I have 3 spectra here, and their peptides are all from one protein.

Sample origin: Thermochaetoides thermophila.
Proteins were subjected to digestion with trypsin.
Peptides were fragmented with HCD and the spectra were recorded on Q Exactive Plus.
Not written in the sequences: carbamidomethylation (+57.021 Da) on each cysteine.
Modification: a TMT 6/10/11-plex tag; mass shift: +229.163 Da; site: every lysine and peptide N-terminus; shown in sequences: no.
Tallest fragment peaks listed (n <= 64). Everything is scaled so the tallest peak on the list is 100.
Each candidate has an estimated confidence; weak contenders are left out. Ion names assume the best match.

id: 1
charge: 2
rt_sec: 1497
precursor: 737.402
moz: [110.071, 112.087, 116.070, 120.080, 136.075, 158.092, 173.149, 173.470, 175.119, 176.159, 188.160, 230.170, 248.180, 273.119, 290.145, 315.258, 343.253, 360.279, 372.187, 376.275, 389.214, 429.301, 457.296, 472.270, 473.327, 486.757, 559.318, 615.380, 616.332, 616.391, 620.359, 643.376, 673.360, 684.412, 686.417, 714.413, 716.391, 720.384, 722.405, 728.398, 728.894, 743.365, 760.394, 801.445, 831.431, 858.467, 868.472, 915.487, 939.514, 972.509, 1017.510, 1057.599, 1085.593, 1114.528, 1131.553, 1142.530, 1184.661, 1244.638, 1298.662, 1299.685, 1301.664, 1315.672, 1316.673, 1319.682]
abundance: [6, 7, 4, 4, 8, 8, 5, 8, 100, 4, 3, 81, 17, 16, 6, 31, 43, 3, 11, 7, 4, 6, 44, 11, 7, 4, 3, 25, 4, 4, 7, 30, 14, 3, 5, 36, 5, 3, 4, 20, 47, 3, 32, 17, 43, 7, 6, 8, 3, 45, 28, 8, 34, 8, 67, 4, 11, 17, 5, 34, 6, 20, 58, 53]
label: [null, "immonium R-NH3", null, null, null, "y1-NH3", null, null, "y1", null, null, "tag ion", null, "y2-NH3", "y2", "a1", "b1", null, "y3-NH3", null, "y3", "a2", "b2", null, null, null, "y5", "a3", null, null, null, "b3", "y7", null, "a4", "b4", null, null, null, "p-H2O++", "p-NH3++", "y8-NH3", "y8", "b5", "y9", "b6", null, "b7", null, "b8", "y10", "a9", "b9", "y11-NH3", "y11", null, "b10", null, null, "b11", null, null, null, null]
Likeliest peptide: LNWASGGGLVDR
Confidence: 99%
Lower-ranked matches: nothing close

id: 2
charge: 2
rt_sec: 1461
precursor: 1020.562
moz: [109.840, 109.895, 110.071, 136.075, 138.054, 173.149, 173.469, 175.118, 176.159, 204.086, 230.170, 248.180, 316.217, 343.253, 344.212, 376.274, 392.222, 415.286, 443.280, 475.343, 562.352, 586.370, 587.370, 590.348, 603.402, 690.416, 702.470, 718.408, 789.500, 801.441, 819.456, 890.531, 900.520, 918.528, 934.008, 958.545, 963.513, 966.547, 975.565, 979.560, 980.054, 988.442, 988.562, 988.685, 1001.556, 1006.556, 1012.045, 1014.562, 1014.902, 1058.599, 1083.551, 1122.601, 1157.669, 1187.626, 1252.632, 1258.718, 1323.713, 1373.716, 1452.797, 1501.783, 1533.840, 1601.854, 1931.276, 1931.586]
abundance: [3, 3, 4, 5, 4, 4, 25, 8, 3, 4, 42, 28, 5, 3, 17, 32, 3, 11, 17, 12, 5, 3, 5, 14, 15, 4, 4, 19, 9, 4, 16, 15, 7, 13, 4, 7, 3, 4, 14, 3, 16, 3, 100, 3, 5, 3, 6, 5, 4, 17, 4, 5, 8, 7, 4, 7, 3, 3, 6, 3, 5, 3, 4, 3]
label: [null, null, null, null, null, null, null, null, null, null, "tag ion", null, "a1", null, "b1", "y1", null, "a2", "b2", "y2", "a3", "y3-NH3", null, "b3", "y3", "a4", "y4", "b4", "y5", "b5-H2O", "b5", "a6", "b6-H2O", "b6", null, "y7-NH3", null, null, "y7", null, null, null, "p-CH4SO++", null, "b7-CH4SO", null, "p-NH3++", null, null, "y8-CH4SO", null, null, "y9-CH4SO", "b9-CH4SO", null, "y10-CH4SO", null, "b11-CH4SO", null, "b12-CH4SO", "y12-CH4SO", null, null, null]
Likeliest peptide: NVFQTVM(+15.99)GESVQVK
Confidence: 99%
Lower-ranked matches: nothing close

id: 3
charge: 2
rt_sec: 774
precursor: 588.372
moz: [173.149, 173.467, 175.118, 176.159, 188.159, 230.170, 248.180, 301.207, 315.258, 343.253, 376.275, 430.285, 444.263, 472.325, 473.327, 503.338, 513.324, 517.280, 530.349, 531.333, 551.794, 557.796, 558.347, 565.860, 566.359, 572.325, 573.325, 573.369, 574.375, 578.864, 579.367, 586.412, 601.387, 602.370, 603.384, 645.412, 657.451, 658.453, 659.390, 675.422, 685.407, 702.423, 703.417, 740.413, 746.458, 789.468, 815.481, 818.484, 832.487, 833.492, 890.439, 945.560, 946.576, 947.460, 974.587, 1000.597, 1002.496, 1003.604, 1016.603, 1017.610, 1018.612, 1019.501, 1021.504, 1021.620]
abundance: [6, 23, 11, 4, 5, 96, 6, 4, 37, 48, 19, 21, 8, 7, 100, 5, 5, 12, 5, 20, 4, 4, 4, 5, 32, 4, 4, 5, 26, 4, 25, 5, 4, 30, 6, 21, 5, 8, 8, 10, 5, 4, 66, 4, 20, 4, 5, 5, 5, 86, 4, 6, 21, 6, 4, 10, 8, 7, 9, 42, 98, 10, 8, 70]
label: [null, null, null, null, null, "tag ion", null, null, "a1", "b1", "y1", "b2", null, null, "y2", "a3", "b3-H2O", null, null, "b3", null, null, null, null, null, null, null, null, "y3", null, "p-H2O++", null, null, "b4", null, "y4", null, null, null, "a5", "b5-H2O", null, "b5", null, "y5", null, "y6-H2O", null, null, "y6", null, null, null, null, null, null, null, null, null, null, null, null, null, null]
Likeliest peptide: ISTATPK
Confidence: 99%
Lower-ranked matches: nothing close

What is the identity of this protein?
RRM domain-containing protein (CTHT_0055850, G0SC42, Chaetomium thermophilum).

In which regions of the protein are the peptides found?
NVFQTVMGESVQVK (59-72), LNWASGGGLVDR (115-126), ISTATPK (208-214).

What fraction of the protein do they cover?
33 of 393 residues, which is 8%.